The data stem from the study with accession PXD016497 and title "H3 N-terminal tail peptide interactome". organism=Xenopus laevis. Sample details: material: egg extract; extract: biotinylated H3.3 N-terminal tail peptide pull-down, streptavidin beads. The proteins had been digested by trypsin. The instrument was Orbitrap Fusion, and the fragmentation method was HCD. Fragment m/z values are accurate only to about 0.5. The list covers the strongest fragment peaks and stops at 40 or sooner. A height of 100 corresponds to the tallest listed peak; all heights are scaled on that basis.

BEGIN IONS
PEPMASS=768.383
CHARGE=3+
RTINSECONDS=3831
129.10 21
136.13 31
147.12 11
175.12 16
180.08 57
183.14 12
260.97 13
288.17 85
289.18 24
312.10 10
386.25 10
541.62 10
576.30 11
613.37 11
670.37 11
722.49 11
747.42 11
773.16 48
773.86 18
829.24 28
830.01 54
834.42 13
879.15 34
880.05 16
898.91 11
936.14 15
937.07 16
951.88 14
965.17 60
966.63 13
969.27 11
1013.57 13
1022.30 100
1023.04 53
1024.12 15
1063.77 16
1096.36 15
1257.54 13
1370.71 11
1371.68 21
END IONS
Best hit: LM(+15.99)DGNVITYESTFVSARDIR
Match probability: 99%
Modifications: oxidation on M2 | Molecular formula: C99H159N27O34S | Monoisotopic mass: 2302.1263 Da | Explained intensity: 40% | Backbone bonds with an ion: 8 of 19 | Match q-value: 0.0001 | Neutral mass: 2302.127 Da | Stretches of unproven order: L1-M2, D3-G4, V6-I7, Y9-E10, S11-D18
Peaks accounted for: y1 at 175.12; y2 at 288.17; y10(2+) at 576.30; y12(2+) at 722.49; y13(2+) at 773.16; y15(2+) at 879.15; y16(2+) at 936.14; y18(2+) at 1022.30; b2 at 260.97; y3-NH3 at 386.25; y5-NH3 at 613.37; immonium Y at 136.13